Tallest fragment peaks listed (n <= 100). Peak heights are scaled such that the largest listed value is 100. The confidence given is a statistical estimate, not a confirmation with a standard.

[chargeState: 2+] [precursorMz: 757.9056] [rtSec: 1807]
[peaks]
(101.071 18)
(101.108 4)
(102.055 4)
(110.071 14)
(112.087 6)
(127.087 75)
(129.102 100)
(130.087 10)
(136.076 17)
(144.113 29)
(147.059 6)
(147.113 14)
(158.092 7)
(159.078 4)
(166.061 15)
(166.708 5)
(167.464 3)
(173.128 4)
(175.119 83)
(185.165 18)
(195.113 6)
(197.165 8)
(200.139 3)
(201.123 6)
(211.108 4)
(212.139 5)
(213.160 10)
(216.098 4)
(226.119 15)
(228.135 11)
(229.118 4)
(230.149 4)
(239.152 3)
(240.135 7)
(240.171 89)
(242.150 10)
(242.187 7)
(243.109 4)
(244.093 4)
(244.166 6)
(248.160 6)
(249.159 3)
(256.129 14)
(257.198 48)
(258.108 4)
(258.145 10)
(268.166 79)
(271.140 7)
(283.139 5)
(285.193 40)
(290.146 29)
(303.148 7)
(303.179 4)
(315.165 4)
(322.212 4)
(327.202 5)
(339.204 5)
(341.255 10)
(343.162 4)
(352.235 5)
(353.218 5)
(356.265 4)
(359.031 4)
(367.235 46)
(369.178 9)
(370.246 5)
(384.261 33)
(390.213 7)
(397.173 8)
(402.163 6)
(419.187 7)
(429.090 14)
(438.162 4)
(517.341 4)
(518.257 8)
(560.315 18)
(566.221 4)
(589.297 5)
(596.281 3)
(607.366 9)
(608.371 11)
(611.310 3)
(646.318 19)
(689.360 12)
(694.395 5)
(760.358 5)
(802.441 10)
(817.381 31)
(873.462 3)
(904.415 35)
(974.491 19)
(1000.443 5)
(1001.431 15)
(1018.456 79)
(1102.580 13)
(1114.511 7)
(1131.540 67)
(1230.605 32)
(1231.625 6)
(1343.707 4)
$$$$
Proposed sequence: (carb)-KLVINSGNGAVEDR
Probability: 90%
Modifications: carbamylation on the N-terminus; Chemical formula: C62H107N21O23; Calculated monoisotopic mass: 1513.7849 Da; Precursor mass error: +7.8 ppm; Intensity explained: 53%; Source protein: CD44 antigen (CD44, P16070); Neutral mass: 1513.797 Da; Residues the ladder does not order: K1-L2
Fragment annotation: {"175.119": "y1", "1018.456": "y10", "268.166": "b2-NH3", "1131.540": "y11", "257.198": "a2", "367.235": "b3-NH3", "285.193": "b2", "904.415": "y9", "384.261": "b3", "1230.605": "y12", "817.381": "y8", "144.113": "a1", "290.146": "y2", "646.318": "y6", "185.165": "LV-CO internal", "1001.431": "y10-NH3", "228.135": "IN internal", "213.160": "LV internal", "518.257": "y4", "158.092": "y1-NH3", "419.187": "y3", "1114.511": "y11-NH3", "112.087": "imm R-NH3", "201.123": "VE-CO internal", "402.163": "y3-NH3", "327.202": "VIN internal", "760.358": "y7", "589.297": "y5", "1000.443": "y10-H2O", "315.165": "INS internal", "101.108": "imm K", "356.265": "a3", "211.108": "VE-H2O internal", "229.118": "VE internal", "102.055": "imm E", "243.109": "NGA internal", "200.139": "IN-CO internal"}

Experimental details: Species: Homo sapiens. Experimental condition: clinical group: histologically normal; time: adult; material: monocytes; extract: SDS-PAGE gel protein fractionation; method: gel fractionation, LTQ Orbitrap Velos; fraction: 31. Proteolysis was carried out with trypsin. Peptides were fragmented with HCD.